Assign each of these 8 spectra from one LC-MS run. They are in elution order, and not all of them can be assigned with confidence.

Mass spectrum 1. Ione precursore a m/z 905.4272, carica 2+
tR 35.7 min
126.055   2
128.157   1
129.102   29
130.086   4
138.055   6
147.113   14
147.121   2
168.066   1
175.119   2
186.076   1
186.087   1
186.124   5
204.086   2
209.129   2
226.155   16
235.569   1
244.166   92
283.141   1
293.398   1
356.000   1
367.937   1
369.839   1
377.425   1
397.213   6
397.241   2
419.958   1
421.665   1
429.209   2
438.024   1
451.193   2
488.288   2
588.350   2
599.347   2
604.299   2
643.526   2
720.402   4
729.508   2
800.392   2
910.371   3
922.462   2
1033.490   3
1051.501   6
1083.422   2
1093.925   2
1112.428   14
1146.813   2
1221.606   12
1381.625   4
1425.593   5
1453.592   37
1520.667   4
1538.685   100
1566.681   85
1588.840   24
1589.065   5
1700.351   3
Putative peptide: GKNEC[Carbamidomethyl]GIESDVNAGIPK plus a sodium ion in place of a proton (+21.982 Da), site not determined, probability 90%
Protein: Cathepsin B-like cysteine proteinase (cb2, Q95PM1)
Protein's organism: Schistosoma mansoni
Neutral mass: 1808.840 Da
Annotation:
126.055   2 (?)
128.157   1 (?)
129.102   29 (y1-H2O)
130.086   4 (y1-NH3)
138.055   6 (?)
147.113   14 (y1)
147.121   2 (?)
168.066   1 (?)
175.119   2 (?)
186.076   1 (?)
186.087   1 (internal NA)
186.124   5 (b2)
204.086   2 (?)
209.129   2 (?)
226.155   16 (y2-H2O)
235.569   1 (?)
244.166   92 (y2)
283.141   1 (b3-NH3)
293.398   1 (?)
356.000   1 (?)
367.937   1 (?)
369.839   1 (?)
377.425   1 (?)
397.213   6 (?)
397.241   2 (y4-NH3)
419.958   1 (?)
421.665   1 (?)
429.209   2 (b4)
438.024   1 (?)
451.193   2 (?)
488.288   2 (?)
588.350   2 (?)
599.347   2 (y6)
604.299   2 (?)
643.526   2 (?)
720.402   4 (?)
729.508   2 (?)
800.392   2 (?)
910.371   3 (?)
922.462   2 (y9)
1033.490   3 (y10-H2O)
1051.501   6 (y10)
1083.422   2 (?)
1093.925   2 (?)
1112.428   14 (b10)
1146.813   2 (?)
1221.606   12 (y12)
1381.625   4 (y13)
1425.593   5 (a14)
1453.592   37 (b14)
1520.667   4 (?)
1538.685   100 (a15)
1566.681   85 (b15)
1588.840   24 (?)
1589.065   5 (?)
1700.351   3 (?)

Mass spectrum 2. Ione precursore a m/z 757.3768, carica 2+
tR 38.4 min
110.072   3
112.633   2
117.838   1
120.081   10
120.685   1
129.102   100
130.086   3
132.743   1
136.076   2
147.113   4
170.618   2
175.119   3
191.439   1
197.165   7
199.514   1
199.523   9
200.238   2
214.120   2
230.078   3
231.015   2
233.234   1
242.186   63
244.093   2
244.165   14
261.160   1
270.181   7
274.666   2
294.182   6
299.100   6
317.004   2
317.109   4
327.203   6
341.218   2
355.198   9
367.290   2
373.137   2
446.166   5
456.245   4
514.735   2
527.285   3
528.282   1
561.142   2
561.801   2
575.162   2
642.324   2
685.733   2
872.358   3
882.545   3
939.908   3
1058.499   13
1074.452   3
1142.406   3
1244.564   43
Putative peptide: [Carbamidomethyl]-VIGEAEENEIEPK, probability 60%; else another sequence or form, probability 40%
Neutral mass: 1512.739 Da
Annotation:
110.072   3 (?)
112.633   2 (?)
117.838   1 (?)
120.081   10 (?)
120.685   1 (?)
129.102   100 (a1)
130.086   3 (y1-NH3)
132.743   1 (?)
136.076   2 (?)
147.113   4 (y1)
170.618   2 (?)
175.119   3 (?)
191.439   1 (?)
197.165   7 (?)
199.514   1 (?)
199.523   9 (?)
200.238   2 (?)
214.120   2 (?)
230.078   3 (?)
231.015   2 (?)
233.234   1 (?)
242.186   63 (a2)
244.093   2 (internal EN)
244.165   14 (y2)
261.160   1 (?)
270.181   7 (b2)
274.666   2 (?)
294.182   6 (?)
299.100   6 (?)
317.004   2 (?)
317.109   4 (?)
327.203   6 (b3)
341.218   2 (?)
355.198   9 (y3-H2O)
367.290   2 (?)
373.137   2 (internal EEN)
446.166   5 (?)
456.245   4 (b4)
514.735   2 (?)
527.285   3 (b5)
528.282   1 (?)
561.142   2 (?)
561.801   2 (?)
575.162   2 (?)
642.324   2 (?)
685.733   2 (?)
872.358   3 (?)
882.545   3 (?)
939.908   3 (?)
1058.499   13 (y9)
1074.452   3 (?)
1142.406   3 (?)
1244.564   43 (y11)

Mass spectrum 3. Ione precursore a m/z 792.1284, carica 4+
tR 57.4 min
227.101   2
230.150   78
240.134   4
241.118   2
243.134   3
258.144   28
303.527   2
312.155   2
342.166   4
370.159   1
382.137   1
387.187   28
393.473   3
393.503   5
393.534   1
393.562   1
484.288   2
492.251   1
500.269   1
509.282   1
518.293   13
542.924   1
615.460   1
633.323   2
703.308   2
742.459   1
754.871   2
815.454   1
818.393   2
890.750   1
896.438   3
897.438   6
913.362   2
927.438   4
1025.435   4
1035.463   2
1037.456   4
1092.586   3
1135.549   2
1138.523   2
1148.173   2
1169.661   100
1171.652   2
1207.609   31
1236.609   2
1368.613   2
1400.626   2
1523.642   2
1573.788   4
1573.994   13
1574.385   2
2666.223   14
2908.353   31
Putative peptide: [Carbamidomethyl]-SLEISEQEAAQREEAYEENIRDLTER, probability 35%; else another sequence or form, probability 65%
Neutral mass: 3164.484 Da
Annotation:
227.101   2 (?)
230.150   78 (a2)
240.134   4 (b2-H2O)
241.118   2 (?)
243.134   3 (internal LE)
258.144   28 (b2)
303.527   2 (?)
312.155   2 (?)
342.166   4 (?)
370.159   1 (?)
382.137   1 (?)
387.187   28 (b3)
393.473   3 (?)
393.503   5 (?)
393.534   1 (?)
393.562   1 (?)
484.288   2 (?)
492.251   1 (?)
500.269   1 (b4)
509.282   1 (?)
518.293   13 (y4)
542.924   1 (?)
615.460   1 (?)
633.323   2 (y5)
703.308   2 (?)
742.459   1 (?)
754.871   2 (y12^2)
815.454   1 (?)
818.393   2 (?)
890.750   1 (?)
896.438   3 (?)
897.438   6 (?)
913.362   2 (?)
927.438   4 (?)
1025.435   4 (?)
1035.463   2 (?)
1037.456   4 (?)
1092.586   3 (?)
1135.549   2 (?)
1138.523   2 (?)
1148.173   2 (?)
1169.661   100 (?)
1171.652   2 (?)
1207.609   31 (?)
1236.609   2 (?)
1368.613   2 (?)
1400.626   2 (?)
1523.642   2 (?)
1573.788   4 (?)
1573.994   13 (?)
1574.385   2 (?)
2666.223   14 (y22)
2908.353   31 (y24)

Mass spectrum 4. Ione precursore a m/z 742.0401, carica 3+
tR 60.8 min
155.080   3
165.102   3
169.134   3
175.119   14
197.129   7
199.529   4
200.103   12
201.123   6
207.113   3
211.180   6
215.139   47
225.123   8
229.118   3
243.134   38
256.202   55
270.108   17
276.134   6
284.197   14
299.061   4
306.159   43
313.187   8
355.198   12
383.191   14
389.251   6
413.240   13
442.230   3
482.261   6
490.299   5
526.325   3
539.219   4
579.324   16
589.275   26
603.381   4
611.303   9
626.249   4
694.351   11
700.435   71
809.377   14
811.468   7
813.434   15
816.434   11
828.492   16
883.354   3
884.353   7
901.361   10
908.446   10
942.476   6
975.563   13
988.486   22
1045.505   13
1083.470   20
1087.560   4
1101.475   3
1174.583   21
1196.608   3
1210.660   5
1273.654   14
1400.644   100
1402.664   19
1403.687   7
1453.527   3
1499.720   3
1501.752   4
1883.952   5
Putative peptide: TGDHQSTSSLSFFQPLTITR picked at isotope +1, probability 99%
Mods: none
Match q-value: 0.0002
Protein: Gamma-tubulin complex component (A0A3Q0KR52)
Protein's organism: Schistosoma mansoni
Neutral mass: 2223.098 Da (M+1 peak)
Annotation:
155.080   3 (?)
165.102   3 (?)
169.134   3 (?)
175.119   14 (y1)
197.129   7 (?)
199.529   4 (?)
200.103   12 (?)
201.123   6 (?)
207.113   3 (?)
211.180   6 (?)
215.139   47 (?)
225.123   8 (?)
229.118   3 (?)
243.134   38 (?)
256.202   55 (?)
270.108   17 (?)
276.134   6 (?)
284.197   14 (?)
299.061   4 (?)
306.159   43 (?)
313.187   8 (?)
355.198   12 (?)
383.191   14 (?)
389.251   6 (y3)
413.240   13 (?)
442.230   3 (?)
482.261   6 (?)
490.299   5 (y4)
526.325   3 (internal PLTIT)
539.219   4 (b5)
579.324   16 (?)
589.275   26 (?)
603.381   4 (y5)
611.303   9 (?)
626.249   4 (b6)
694.351   11 (?)
700.435   71 (y6)
809.377   14 (?)
811.468   7 (y7-NH3)
813.434   15 (?)
816.434   11 (?)
828.492   16 (y7)
883.354   3 (b9-H2O)
884.353   7 (b9-H2O 13C)
901.361   10 (b9)
908.446   10 (?)
942.476   6 (?)
975.563   13 (y8)
988.486   22 (?)
1045.505   13 (?)
1083.470   20 (b11-H2O)
1087.560   4 (?)
1101.475   3 (b11)
1174.583   21 (?)
1196.608   3 (?)
1210.660   5 (?)
1273.654   14 (?)
1400.644   100 (?)
1402.664   19 (?)
1403.687   7 (?)
1453.527   3 (?)
1499.720   3 (?)
1501.752   4 (?)
1883.952   5 (?)

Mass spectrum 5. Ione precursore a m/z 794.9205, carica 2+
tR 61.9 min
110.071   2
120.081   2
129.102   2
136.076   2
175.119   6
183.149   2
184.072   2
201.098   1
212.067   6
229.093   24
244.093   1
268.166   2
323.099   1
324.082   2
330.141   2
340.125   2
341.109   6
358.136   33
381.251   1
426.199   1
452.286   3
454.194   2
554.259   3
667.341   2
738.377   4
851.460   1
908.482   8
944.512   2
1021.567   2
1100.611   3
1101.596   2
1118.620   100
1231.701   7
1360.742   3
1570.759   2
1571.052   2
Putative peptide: NNEIPIGLAIYTDR, probability 99%
Mods: none
Mass error: +0.5 ppm
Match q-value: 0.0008
Protein: Alpha-mannosidase (A0A3Q0KLW3)
Protein's organism: Schistosoma mansoni
Neutral mass: 1587.826 Da
Annotation:
110.071   2 (?)
120.081   2 (?)
129.102   2 (?)
136.076   2 (imm. Y)
175.119   6 (y1)
183.149   2 (?)
184.072   2 (?)
201.098   1 (a2)
212.067   6 (b2-NH3)
229.093   24 (b2)
244.093   1 (internal NE)
268.166   2 (internal PIG)
323.099   1 (?)
324.082   2 (?)
330.141   2 (a3)
340.125   2 (b3-H2O)
341.109   6 (b3-NH3)
358.136   33 (b3)
381.251   1 (internal IPIG)
426.199   1 (?)
452.286   3 (internal PIGLA)
454.194   2 (b4-NH3)
554.259   3 (y4)
667.341   2 (y5)
738.377   4 (b7)
851.460   1 (b8)
908.482   8 (y8)
944.512   2 (?)
1021.567   2 (y9)
1100.611   3 (y10-H2O)
1101.596   2 (y10-NH3)
1118.620   100 (y10)
1231.701   7 (y11)
1360.742   3 (y12)
1570.759   2 (?)
1571.052   2 (?)

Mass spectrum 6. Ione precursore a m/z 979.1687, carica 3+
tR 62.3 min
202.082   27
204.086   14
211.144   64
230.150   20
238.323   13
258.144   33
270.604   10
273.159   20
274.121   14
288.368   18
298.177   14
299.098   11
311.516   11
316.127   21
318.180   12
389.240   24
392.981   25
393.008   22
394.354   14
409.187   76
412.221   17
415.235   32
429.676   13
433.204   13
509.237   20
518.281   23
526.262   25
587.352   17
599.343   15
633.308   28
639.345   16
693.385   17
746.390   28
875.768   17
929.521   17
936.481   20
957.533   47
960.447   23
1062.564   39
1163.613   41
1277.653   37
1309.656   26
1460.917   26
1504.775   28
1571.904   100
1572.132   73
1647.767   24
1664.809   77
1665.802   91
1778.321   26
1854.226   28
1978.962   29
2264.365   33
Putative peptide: FGLPISNNINTVC[Carbamidomethyl]LNNTSTKLDELEK picked at isotope +1, probability 75%; else FGLPISN[Deamidated]NINTVC[Carbamidomethyl]LNNTSTKLDELEK, probability 5%; else another sequence or form, probability 20%
Either deamidation, or the instrument picked a heavier isotope.
Protein: SAP domain-containing protein (A0A3Q0KI39)
Protein's organism: Schistosoma mansoni
Neutral mass: 2934.484 Da (M+1 peak)
Annotation (top candidate):
202.082   27 (?)
204.086   14 (?)
211.144   64 (?)
230.150   20 (?)
238.323   13 (?)
258.144   33 (y2-H2O)
270.604   10 (?)
273.159   20 (?)
274.121   14 (?)
288.368   18 (?)
298.177   14 (internal PIS)
299.098   11 (?)
311.516   11 (?)
316.127   21 (internal SNN)
318.180   12 (b3)
389.240   24 (y3)
392.981   25 (?)
393.008   22 (?)
394.354   14 (?)
409.187   76 (?)
412.221   17 (?)
415.235   32 (b4)
429.676   13 (?)
433.204   13 (?)
509.237   20 (?)
518.281   23 (y4)
526.262   25 (internal PISNN)
587.352   17 (?)
599.343   15 (?)
633.308   28 (y5)
639.345   16 (internal PISNNI)
693.385   17 (?)
746.390   28 (y6)
875.768   17 (?)
929.521   17 (?)
936.481   20 (?)
957.533   47 (y8-H2O)
960.447   23 (?)
1062.564   39 (y9)
1163.613   41 (y10)
1277.653   37 (y11)
1309.656   26 (?)
1460.917   26 (?)
1504.775   28 (y13)
1571.904   100 (?)
1572.132   73 (?)
1647.767   24 (y14-NH3)
1664.809   77 (y14)
1665.802   91 (y14 13C)
1778.321   26 (?)
1854.226   28 (?)
1978.962   29 (y17)
2264.365   33 (?)

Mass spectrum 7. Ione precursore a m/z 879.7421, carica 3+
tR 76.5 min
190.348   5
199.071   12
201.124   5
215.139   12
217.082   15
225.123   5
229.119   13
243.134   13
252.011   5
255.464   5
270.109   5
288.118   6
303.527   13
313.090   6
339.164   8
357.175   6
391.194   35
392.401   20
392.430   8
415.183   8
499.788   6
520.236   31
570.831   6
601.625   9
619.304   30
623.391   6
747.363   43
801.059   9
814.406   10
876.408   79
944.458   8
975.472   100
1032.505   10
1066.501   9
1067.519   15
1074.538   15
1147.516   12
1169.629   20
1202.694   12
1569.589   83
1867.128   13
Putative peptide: FGETLGQVEADAESEVVEQVESER, probability 90%
Mods: none
Mass error: -1.7 ppm
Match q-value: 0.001
Neutral mass: 2636.204 Da
Annotation:
190.348   5 (?)
199.071   12 (internal ES-H2O)
201.124   5 (internal VE-CO)
215.139   12 (internal TL)
217.082   15 (internal ES)
225.123   5 (?)
229.119   13 (internal VE)
243.134   13 (?)
252.011   5 (?)
255.464   5 (?)
270.109   5 (internal GET-H2O)
288.118   6 (internal GET)
303.527   13 (?)
313.090   6 (?)
339.164   8 (internal QVE-H2O)
357.175   6 (internal QVE)
391.194   35 (y3)
392.401   20 (?)
392.430   8 (?)
415.183   8 (internal VEAD)
499.788   6 (?)
520.236   31 (y4)
570.831   6 (?)
601.625   9 (?)
619.304   30 (y5)
623.391   6 (?)
747.363   43 (y6)
801.059   9 (?)
814.406   10 (b8-H2O)
876.408   79 (y7)
944.458   8 (?)
975.472   100 (y8)
1032.505   10 (b10)
1066.501   9 (?)
1067.519   15 (?)
1074.538   15 (y9)
1147.516   12 (b11)
1169.629   20 (?)
1202.694   12 (?)
1569.589   83 (?)
1867.128   13 (?)

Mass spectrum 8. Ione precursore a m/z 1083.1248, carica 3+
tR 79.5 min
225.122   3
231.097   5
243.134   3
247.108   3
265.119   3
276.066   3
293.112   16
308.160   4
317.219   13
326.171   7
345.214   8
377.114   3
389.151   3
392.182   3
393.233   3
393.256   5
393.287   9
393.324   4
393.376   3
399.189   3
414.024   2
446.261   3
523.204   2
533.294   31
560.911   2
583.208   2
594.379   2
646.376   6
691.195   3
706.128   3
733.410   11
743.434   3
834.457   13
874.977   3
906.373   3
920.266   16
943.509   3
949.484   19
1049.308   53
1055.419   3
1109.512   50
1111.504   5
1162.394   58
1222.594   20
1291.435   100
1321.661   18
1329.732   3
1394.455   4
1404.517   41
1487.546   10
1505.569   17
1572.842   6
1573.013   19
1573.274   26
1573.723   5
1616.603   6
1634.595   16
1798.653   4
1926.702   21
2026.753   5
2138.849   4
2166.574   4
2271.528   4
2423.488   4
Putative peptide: C[Pyro-carbamidomethyl]YC[Carbamidomethyl]SHGGDEIELTEYEVLC[Carbamidomethyl]DTSLSELGK, probability 70%; else another sequence or form, probability 30%
Neutral mass: 3246.353 Da
Annotation:
225.122   3 (internal EI-H2O)
231.097   5 (internal TE)
243.134   3 (internal EI)
247.108   3 (?)
265.119   3 (internal EY-CO)
276.066   3 (internal C[Carbamidomethyl]D)
293.112   16 (internal EY)
308.160   4 (?)
317.219   13 (y3)
326.171   7 (?)
345.214   8 (?)
377.114   3 (internal C[Carbamidomethyl]DT)
389.151   3 (internal LC[Carbamidomethyl]D)
392.182   3 (internal YEV)
393.233   3 (?)
393.256   5 (?)
393.287   9 (?)
393.324   4 (?)
393.376   3 (?)
399.189   3 (?)
414.024   2 (?)
446.261   3 (y4)
523.204   2 (internal TEYE)
533.294   31 (y5)
560.911   2 (?)
583.208   2 (?)
594.379   2 (?)
646.376   6 (y6)
691.195   3 (b5)
706.128   3 (?)
733.410   11 (y7)
743.434   3 (?)
834.457   13 (y8)
874.977   3 (?)
906.373   3 (?)
920.266   16 (b8)
943.509   3 (?)
949.484   19 (y9)
1049.308   53 (b9)
1055.419   3 (?)
1109.512   50 (y10)
1111.504   5 (?)
1162.394   58 (b10)
1222.594   20 (y11)
1291.435   100 (b11)
1321.661   18 (y12)
1329.732   3 (?)
1394.455   4 (?)
1404.517   41 (b12)
1487.546   10 (b13-H2O)
1505.569   17 (b13)
1572.842   6 (?)
1573.013   19 (?)
1573.274   26 (?)
1573.723   5 (?)
1616.603   6 (b14-H2O)
1634.595   16 (b14)
1798.653   4 (?)
1926.702   21 (b16)
2026.753   5 (?)
2138.849   4 (b18)
2166.574   4 (?)
2271.528   4 (?)
2423.488   4 (?)

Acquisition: The biological source of the sample is Schistosoma mansoni. Sample conditions: material: esophageal fragment; time: adult, 45 days after mouse infection. Digestion of the proteins employed trypsin.